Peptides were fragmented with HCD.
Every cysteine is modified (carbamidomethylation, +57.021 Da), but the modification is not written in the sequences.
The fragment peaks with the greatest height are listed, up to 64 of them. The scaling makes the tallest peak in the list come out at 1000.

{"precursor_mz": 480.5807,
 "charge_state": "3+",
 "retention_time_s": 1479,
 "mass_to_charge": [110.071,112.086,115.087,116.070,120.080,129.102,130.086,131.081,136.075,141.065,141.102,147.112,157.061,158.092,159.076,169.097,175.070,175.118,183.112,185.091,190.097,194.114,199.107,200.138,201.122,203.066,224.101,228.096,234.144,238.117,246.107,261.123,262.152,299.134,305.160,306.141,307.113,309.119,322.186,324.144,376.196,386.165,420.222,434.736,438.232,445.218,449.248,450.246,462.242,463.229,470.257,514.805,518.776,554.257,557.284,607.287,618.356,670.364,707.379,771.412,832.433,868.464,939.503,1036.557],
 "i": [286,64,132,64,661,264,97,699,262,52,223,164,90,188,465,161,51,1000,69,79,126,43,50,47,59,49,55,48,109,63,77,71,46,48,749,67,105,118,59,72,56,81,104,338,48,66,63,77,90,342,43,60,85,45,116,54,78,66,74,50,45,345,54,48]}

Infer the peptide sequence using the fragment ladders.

Given a precursor m/z of 480.5807 and a charge of 3+, the neutral mass equals 1438.720 Da.

y-ion series, C-terminus onward, starting at 19.018 (water plus a proton):
y1 147.112: +128.094 = K
y2 234.144: +87.032 = S
y3 420.222: +186.078 = W
y4 557.284: +137.062 = H
y5 670.364: +113.080 = L/I
y6 771.412: +101.048 = T
y7 868.464: +97.052 = P
y8 939.503: +71.039 = A
y9 1036.557: +97.054 = P
How far from the last y ion to MH+? 403.17 = a gap (residues unknown)

From these steps alone: <gap 403.17>PAPTLHWSK. L = Leu or Ile.

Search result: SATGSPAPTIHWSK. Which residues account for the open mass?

403.17 Da is SATGS, whose residues add up to 403.170.
The peptide's calculated mass is 1438.720 Da.

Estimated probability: 99%
Annotation: 147.112 is y1 | 234.144 is y2 | 420.222 is y3 | 557.284 is y4 | 670.364 is y5 | 771.412 is y6 | 868.464 is y7 | 434.736 is y7^2 | 939.503 is y8 | 470.257 is y8^2 | 1036.557 is y9 | 518.776 is y9^2 | 159.076 is b2 | 129.102 is y1-H2O | 130.086 is y1-NH3 | 141.065 is b2-H2O | 299.134 is b4-H2O | 386.165 is b5-H2O | 554.257 is b7-H2O | 131.081 is a2 | 228.096 is TGS-H2O internal | 246.107 is TGS internal | 449.248 is PTIH internal | 110.071 is immonium H